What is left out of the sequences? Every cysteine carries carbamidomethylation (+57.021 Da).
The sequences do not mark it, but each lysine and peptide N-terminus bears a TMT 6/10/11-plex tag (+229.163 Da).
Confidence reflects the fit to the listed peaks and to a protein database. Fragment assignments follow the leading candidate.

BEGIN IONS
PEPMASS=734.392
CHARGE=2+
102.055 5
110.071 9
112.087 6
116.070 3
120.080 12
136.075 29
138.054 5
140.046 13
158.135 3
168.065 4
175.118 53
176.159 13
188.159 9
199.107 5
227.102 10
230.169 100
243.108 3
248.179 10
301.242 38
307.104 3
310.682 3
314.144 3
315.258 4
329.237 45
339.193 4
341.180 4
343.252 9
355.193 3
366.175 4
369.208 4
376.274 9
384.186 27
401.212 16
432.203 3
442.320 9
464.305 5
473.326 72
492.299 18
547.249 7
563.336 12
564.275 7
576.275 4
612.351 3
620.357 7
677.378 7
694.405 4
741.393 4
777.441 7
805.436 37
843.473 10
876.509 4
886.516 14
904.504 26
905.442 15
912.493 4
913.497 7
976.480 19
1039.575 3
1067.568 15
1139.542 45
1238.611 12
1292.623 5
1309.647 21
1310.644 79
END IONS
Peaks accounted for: 175.118 = y(1) +R, 401.212 = y(3) +PE, 564.275 = y(4) +Y, 905.442 = y(8), 976.480 = y(9) +A, 1139.542 = y(10) +Y, 329.237 = b(1) +V, 492.299 = b(2) +Y, 563.336 = b(3) +A, 620.357 = b(4) +G, 677.378 = b(5) +G, 805.436 = b(6) +Q, 904.504 = b(7) +V, 1067.568 = b(8) +Y, 384.186 = y(3)-NH3, 547.249 = y(4)-NH3, 301.242 = a(1), 464.305 = a(2), 777.441 = a(6), 876.509 = a(7), 1039.575 = a(8), 199.107 = internal PE-CO, 227.102 = internal PE, 243.108 = internal GGQ, 314.144 = internal AGGQ, 102.055 = immonium E, 112.087 = immonium R-NH3, 136.075 = immonium Y, 230.169 = tag ion
Possible sequences:
#1 VYAGGQVYPER: 0.99
Mods: only the fixed ones; Monoisotopic mass: 1466.7721 Da; Bonds covered: 9 of 10; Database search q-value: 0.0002; Stretches of unproven order: P9-E10

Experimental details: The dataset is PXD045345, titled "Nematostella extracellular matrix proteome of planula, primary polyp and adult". This one is from Nematostella vectensis. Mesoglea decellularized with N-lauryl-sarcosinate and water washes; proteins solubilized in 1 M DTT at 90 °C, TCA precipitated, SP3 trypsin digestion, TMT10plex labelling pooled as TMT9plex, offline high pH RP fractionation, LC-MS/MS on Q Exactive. Sample conditions: material: decellularized mesoglea (extracellular matrix). Digestion protease: trypsin. Spectra from Q Exactive.